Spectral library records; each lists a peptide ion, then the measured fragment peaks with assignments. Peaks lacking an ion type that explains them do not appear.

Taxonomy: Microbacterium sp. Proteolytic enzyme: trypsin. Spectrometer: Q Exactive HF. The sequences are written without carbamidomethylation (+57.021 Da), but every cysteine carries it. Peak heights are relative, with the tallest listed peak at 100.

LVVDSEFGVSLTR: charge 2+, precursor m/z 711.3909
{175.119, 11} [y1], {185.165, 100} [a2], {213.160, 72} [b2], {476.284, 11} [y4], {632.375, 17} [y6], {779.438, 19} [y7], {995.516, 19} [y9], {1110.538, 64} [y10], {1209.605, 55} [y11]
Confidence in the match: highly likely

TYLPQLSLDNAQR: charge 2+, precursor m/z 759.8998
{136.076, 6} [imm. Y], {175.120, 7} [y1], {198.124, 10} [int. PQ-CO], {211.145, 2} [int. LP], {226.119, 55} [int. PQ], {237.123, 90} [a2], {265.118, 74} [b2], {303.178, 2} [y2], {339.204, 16} [int. LPQ], {374.216, 2} [y3]
{378.203, 6} [b3], {426.235, 2} [int. PQLS], {471.229, 1} [y4-NH3], {488.257, 22} [y4], {562.791, 2} [y10-NH3²⁺], {571.302, 7} [y10²⁺], {603.281, 11} [y5], {716.369, 11} [y6], {803.401, 44} [y7], {916.485, 43} [y8]
{1027.515, 6} [y9-NH3], {1044.543, 14} [y9], {1123.578, 1} [y10-H2O], {1124.572, 4} [y10-NH3], {1141.598, 100} [y10], {1254.676, 7} [y11]
Confidence in the match: almost certain

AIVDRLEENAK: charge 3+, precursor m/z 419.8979
{102.056, 3} [imm. E], {129.102, 30} [y1-H2O], {130.086, 16} [y1-NH3], {147.113, 27} [y1], {157.134, 100} [a2], {185.129, 15} [b2], {185.166, 13} [int. IV-CO], {200.140, 11} [y2-H2O], {201.124, 3} [y2-NH3], {213.161, 3} [int. IV]
{218.151, 4} [y2], {332.193, 3} [y3], {461.232, 2} [y4], {537.286, 11} [y9²⁺]
Confidence in the match: almost certain

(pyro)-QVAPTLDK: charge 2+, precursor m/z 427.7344
{70.066, 100} [imm. P], {72.082, 24} [imm. V], {84.082, 13} [imm. K-NH3], {86.097, 76} [imm. L/I], {129.103, 19} [y1-H2O], {130.087, 15} [y1-NH3], {147.113, 41} [y1], {181.097, 16} [int. PT-H2O], {183.113, 51} [a2], {199.109, 16} [int. PT]
{262.141, 44} [y2], {375.226, 15} [y3], {476.273, 51} [y4], {573.329, 97} [y5]
Confidence in the match: almost certain